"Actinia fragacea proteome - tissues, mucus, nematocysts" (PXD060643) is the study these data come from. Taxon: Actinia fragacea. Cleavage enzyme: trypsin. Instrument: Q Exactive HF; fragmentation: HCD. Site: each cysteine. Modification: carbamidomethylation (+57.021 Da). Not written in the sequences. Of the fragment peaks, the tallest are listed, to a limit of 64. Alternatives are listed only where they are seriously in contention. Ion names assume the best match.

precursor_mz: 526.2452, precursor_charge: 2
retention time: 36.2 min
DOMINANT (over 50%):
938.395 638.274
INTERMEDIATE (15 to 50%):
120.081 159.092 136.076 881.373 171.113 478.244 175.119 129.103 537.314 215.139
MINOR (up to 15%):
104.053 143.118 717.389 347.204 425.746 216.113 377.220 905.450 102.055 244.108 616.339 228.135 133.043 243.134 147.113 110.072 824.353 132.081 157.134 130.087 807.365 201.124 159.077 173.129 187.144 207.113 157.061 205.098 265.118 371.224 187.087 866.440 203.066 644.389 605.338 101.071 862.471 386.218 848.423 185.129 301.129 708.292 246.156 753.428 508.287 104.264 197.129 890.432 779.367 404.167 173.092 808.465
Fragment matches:
  175.119 y1+
  246.156 y2+
  347.204 y3+
  478.244 y4+
  638.274 y5+
  824.353 y6+
  881.373 y7+
  938.395 y8+
  171.113 b2+
  228.135 b3+
  404.167 y6-NH3++
  143.118 a2+
  173.092 internal-TA
  216.113 internal-GW-CO
  244.108 internal-GW
  301.129 internal-GGW
  104.053 M immonium
  133.043 C(cam) immonium
  159.092 W immonium
Putative peptide: IGGWCMTAR
Certainty: secure, 99%
Lower-ranked matches: -
Formula: C44H70N14O12S2
Monoisotopic mass: 1050.4739 Da
Precursor mass error: +1.8 ppm
Cleavages seen: 8 of 8
Protein: Metalloendopeptidase (LOC116301183, A0A6P8IH27)
Residues: 532-540
Neutral mass: 1050.476 Da
Termini: one end was not made by the enzyme